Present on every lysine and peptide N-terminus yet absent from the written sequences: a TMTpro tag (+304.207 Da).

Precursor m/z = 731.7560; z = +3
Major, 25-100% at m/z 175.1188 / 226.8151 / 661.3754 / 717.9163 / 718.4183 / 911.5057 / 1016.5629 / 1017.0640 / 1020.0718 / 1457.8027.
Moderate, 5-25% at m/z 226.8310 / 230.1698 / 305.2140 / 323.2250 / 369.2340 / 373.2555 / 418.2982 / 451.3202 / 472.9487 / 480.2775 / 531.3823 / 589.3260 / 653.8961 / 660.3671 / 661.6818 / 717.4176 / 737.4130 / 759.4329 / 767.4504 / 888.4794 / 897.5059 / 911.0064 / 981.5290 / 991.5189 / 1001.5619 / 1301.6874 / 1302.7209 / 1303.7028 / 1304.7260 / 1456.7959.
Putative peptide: LYRPGTSILEVTGEVVR, confident, 99%
Chemical formula: C92[13C]7H166N24[15N]2O29
Monoisotopic mass: 2192.2490 Da
Matched intensity: 39%
Bonds covered: 9 of 16
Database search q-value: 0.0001
Measured neutral mass: 2192.246 Da
Residues the ladder does not order: Y2-R3, P4-G5, T6-I8, T12-E14
Annotation: 911.5057 [b14++ isotope]; 1457.8027 [y14 isotope]; 175.1188 [y1]; 718.4183 [b10++ isotope]; 717.9163 [b10++]; 1456.7959 [y14]; 759.4329 [y7]; 418.2982 [b1]; 888.4794 [y8]; 1302.7209 [y12]; 1001.5619 [y9]; 911.0064 [b14++]; 373.2555 [y3]; 767.4504 [b11++]; 660.3671 [y6]; 369.2340 [b3++]; 305.2140 [tag ion]

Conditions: Protein digestion was performed with trypsin. Tandem mass spectra were obtained on Orbitrap Fusion Lumos.